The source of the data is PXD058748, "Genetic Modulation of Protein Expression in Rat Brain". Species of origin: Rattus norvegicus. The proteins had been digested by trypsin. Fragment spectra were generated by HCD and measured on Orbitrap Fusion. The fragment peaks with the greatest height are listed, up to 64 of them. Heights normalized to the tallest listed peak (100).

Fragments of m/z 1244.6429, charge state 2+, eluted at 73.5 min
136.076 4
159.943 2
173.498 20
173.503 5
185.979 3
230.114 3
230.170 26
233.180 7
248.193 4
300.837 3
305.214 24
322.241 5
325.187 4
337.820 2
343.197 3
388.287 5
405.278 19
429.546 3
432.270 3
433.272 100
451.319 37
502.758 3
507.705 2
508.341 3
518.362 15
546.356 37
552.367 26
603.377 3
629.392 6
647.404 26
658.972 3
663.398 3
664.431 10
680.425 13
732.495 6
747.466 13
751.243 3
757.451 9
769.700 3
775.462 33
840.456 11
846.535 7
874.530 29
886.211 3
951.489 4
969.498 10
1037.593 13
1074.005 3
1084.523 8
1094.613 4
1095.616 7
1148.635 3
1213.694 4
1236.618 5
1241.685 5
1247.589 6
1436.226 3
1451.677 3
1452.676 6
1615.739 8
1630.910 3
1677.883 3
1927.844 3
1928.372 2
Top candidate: [TMTpro]-QITQVYGFYDEC[Carbamidomethyl]QTK[TMTpro], fairly confident
PTMs: a TMTpro tag on the N-terminus, carbamidomethylation on C12 and a TMTpro tag on K15
Elemental formula: C99[13C]14H172N22[15N]4O34S
Error: +4.5 ppm
Bonds covered: 14 of 14
Source protein: Serine/threonine-protein phosphatase 6 catalytic subunit (Ppp6c, Q64620)
Observed mass: 2487.271 Da
Order not shown by the fragments: none
Peak identities:
mz,ion
136.076,imm(Y)
230.114,TQ internal
305.214,intact tag
325.187,ITQ-H2O internal
343.197,ITQ internal
405.278,a1
433.272,b1
451.319,y1
518.362,a2
546.356,b2
552.367,y2
629.392,b3-H2O
647.404,b3
663.398,y3-NH3
680.425,y3
747.466,a4
757.451,b4-H2O
775.462,b4
840.456,y4
846.535,a5
874.530,b5
951.489,y5-H2O
969.498,y5
1037.593,b6
1084.523,y6
1094.613,b7
1213.694,a8
1241.685,b8
1247.589,y7
1451.677,y9